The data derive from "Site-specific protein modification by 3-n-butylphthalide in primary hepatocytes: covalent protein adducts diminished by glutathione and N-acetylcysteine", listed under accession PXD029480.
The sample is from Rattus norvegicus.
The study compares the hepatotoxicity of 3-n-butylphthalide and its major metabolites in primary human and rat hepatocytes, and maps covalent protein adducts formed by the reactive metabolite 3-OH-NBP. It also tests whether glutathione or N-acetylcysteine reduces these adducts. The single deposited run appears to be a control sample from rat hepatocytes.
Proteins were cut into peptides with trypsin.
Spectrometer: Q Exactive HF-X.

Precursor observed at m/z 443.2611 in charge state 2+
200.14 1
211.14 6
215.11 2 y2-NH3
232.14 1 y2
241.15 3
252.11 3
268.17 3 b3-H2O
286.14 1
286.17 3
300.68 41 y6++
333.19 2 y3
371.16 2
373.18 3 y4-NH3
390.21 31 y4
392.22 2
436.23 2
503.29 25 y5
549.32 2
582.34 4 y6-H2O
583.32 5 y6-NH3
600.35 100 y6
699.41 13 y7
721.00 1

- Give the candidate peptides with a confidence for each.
  SVVPLGTGR
Estimated probability: 0.99
Competing matches: -